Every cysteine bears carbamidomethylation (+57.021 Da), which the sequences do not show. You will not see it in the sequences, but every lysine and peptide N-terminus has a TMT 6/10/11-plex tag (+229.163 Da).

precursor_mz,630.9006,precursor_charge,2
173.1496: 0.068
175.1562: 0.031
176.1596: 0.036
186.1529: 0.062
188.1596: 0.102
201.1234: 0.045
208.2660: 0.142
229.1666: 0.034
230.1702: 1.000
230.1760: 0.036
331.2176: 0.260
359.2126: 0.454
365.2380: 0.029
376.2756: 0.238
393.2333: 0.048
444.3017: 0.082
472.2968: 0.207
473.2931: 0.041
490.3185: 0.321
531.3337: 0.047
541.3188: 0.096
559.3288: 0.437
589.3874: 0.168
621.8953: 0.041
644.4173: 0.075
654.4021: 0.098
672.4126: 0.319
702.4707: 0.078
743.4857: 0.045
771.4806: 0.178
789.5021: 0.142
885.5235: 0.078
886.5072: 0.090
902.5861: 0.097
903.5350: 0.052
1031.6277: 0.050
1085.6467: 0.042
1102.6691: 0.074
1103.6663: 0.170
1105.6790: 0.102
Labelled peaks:
  376.28 y1 +K
  490.32 y2 +N
  589.39 y3 +V
  702.47 y4 +L
  789.50 y5 +S
  902.59 y6 +L
  359.21 b1 +E
  472.30 b2 +L
  559.33 b3 +S
  672.41 b4 +L
  771.48 b5 +V
  885.52 b6 +N
  473.29 y2-NH3
  541.32 b3-H2O
  654.40 b4-H2O
  331.22 a1
  444.30 a2
  531.33 a3
  644.42 a4
  743.49 a5
  621.90 p-H2O^2+
  201.12 internal LS
  230.17 cleaved tag
Best candidate: ELSLVNK
Confidence: confident
Mods: only the fixed ones | Chemical formula: C51[13C]8H103N11[15N]2O16 | Share of listed intensity explained: 80% | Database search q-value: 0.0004 | Protein match: LIM domain and actin-binding protein 1 (LIMA1, Q9UHB6) | Species: Homo sapiens | Residues the ladder does not order: none

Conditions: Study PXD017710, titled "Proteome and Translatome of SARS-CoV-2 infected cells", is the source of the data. The analysed material came from Homo sapiens. Sample details: run type: fraction series; material: cells; fraction: 5. Protease for the digest: trypsin. Which instrument and fragmentation? Q Exactive HF and HCD.